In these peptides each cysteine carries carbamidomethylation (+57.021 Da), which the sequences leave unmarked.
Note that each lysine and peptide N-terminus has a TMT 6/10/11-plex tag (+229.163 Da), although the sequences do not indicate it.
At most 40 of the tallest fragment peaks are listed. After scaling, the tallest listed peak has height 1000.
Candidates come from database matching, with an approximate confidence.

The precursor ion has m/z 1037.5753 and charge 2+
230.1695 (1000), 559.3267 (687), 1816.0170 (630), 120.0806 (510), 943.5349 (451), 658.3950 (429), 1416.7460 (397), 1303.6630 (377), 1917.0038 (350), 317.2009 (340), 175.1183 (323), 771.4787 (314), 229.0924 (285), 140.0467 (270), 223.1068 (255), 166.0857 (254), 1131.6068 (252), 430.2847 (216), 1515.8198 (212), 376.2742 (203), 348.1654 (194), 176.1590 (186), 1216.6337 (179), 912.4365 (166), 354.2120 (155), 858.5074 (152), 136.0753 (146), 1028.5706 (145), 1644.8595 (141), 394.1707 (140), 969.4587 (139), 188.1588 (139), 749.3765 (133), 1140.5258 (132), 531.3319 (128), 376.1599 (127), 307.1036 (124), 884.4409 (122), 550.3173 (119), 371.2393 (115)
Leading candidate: SLEVLSGTDVTIVCPVR
Certainty: firm
Calculated monoisotopic mass: 2073.1343 Da
Precursor error: +0.9 ppm
Matched intensity: 57%
Bonds covered: 9 of 16
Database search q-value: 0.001
Specificity: one end was not made by the enzyme
Residues the ladder does not order: G7-D9, V10-C14, P15-V16
Marked peaks:
230.1695,intact tag
559.3267,b3
943.5349,y8
658.3950,b4
1416.7460,y13
1303.6630,y12
317.2009,b1
175.1183,y1
771.4787,b5
1131.6068,b9
430.2847,b2
1515.8198,y14
1216.6337,y11
354.2120,y3-NH3
858.5074,b6
1028.5706,precursor-H2O++
1644.8595,y15
531.3319,a3
371.2393,y3

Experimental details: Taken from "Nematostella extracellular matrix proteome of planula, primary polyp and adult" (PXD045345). Species of origin: Nematostella vectensis. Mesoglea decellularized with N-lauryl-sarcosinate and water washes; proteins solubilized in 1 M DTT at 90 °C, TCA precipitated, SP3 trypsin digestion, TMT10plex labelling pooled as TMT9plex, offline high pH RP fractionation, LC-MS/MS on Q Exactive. The sample: material: decellularized mesoglea (extracellular matrix). For digestion, trypsin was used. MS/MS acquired on Q Exactive.